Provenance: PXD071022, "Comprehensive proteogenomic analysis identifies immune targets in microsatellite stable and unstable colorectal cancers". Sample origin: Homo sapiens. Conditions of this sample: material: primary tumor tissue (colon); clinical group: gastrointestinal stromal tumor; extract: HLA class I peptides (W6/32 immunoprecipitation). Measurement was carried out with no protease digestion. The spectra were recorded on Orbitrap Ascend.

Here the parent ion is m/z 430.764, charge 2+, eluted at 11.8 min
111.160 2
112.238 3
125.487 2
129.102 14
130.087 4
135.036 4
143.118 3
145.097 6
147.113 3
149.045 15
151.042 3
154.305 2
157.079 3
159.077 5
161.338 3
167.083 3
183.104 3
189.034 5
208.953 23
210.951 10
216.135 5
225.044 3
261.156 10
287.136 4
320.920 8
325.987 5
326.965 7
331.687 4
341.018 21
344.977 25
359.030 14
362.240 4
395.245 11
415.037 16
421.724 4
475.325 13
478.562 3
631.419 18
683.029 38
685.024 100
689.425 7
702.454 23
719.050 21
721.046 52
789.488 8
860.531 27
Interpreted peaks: 147.11 (y1), 362.24 (y3), 475.33 (y4), 631.42 (y6), 702.45 (y7), 789.49 (y8), 395.25 (y8^2), 159.08 (b2), 287.14 (b4), 129.10 (y1-H2O), 130.09 (y1-NH3)
Top hit: ASAGVISKK - 99%
Matched intensity: 19%
From protein: Zinc finger protein 75A (ZNF75A, Q96N20)
Position in protein: 93-101
Measured neutral mass: 859.513 Da